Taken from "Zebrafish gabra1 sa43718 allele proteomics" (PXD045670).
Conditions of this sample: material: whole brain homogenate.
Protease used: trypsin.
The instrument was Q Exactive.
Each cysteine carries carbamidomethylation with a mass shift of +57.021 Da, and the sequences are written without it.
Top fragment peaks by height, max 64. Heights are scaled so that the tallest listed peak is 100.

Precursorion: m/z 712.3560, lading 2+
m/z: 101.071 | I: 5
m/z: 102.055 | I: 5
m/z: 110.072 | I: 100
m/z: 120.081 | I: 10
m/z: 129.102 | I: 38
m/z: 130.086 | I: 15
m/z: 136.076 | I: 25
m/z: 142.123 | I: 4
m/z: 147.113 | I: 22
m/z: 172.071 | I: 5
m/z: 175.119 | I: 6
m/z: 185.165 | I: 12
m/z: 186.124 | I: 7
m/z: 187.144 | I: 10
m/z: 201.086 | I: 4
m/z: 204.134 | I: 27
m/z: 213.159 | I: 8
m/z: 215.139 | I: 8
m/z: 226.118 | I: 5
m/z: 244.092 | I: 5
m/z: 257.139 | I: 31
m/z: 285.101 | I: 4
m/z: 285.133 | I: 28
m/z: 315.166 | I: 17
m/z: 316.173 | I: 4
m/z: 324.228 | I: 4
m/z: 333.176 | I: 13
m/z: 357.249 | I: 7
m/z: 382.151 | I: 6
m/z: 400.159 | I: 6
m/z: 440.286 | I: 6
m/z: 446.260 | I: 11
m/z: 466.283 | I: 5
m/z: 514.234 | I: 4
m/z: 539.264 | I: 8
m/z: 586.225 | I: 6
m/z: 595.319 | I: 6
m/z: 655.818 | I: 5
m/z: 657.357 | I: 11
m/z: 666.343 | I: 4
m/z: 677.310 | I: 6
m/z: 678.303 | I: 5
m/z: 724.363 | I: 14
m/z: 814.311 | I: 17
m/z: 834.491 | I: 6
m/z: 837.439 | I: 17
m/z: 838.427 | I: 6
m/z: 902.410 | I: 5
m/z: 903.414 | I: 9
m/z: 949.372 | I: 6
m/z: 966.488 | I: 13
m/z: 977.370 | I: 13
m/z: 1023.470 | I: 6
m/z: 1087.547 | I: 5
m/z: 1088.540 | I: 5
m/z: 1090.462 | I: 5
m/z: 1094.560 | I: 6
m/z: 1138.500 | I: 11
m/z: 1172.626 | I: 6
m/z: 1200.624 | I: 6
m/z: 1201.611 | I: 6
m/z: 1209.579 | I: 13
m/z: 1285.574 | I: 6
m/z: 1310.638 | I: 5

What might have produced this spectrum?
LTDQELEEYRK
Confidence in the match: 99%
Lower-ranked matches: none in contention

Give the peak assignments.
m/z 101.071: Imm-Q
m/z 102.055: Imm-E
m/z 129.102: y1-H2O
m/z 130.086: y1-NH3
m/z 136.076: Imm-Y
m/z 147.113: y1
m/z 187.144: a2
m/z 215.139: b2
m/z 466.283: y3
m/z 539.264: y8-NH3++
m/z 595.319: y4
m/z 655.818: y10++
m/z 724.363: y5
m/z 837.439: y6
m/z 966.488: y7
m/z 1094.560: y8
m/z 1209.579: y9
m/z 1310.638: y10
Looks chimeric with: HFDADGNGYIEGK/2 at m/z 711.82, with y2 204.134, b2 285.133, y3 333.176, b3 400.159, y4 446.260, b5 586.225, y6 666.343, b8 814.311, b9 977.370, y10 1023.470, b10 1090.462, y11 1138.500, y12 1285.574